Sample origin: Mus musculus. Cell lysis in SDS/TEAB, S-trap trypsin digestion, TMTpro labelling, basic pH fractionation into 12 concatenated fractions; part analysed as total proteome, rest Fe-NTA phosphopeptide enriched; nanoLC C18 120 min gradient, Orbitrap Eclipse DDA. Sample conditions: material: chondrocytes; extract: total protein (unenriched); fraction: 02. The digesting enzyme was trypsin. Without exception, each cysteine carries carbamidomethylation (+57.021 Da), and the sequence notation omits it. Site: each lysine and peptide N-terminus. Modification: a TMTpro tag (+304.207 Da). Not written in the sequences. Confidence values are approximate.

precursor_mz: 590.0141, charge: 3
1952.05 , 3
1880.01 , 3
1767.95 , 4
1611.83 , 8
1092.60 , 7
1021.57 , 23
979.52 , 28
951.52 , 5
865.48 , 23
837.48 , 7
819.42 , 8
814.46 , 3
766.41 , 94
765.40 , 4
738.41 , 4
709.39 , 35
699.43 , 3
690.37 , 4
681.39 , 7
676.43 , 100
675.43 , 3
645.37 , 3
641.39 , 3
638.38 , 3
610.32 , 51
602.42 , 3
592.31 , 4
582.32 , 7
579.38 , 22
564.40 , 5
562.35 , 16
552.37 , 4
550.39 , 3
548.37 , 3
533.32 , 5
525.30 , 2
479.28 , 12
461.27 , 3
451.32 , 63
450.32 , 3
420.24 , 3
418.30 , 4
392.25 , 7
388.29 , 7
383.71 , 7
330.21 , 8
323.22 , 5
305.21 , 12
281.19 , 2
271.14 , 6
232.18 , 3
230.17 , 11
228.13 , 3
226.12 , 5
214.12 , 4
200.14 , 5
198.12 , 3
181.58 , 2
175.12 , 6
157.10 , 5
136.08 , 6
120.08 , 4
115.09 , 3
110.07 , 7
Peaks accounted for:
451.32 → y1 +K
579.38 → y2 +Q
676.43 → y3 +P
645.37 → y9(2+)
392.25 → b1 +S
479.28 → b2 +S
610.32 → b3 +M
709.39 → b4 +V
766.41 → b5 +G
865.48 → b6 +V
979.52 → b7 +N
1092.60 → b8 +L
562.35 → y2-NH3
330.21 → y3-NH3(2+)
461.27 → b2-H2O
592.31 → b3-H2O
582.32 → a3
681.39 → a4
738.41 → a5
837.48 → a6
951.52 → a7
157.10 → internal-VG
198.12 → internal-PQ-CO
200.14 → internal-NL-CO
214.12 → internal-VN
226.12 → internal-PQ
228.13 → internal-NL
271.14 → internal-GVN
305.21 → intact tag
Sequence: SSMVGVNLPQK 0.99
Elemental formula: C65[13C]14H136N16[15N]4O22S
Error: -0.3 ppm
Source protein: Phosphoglycerate kinase 1 (Pgk1, P09411)
Species: Mus musculus
Precursor neutral mass: 1767.020 Da
Residues whose order the peaks leave open: none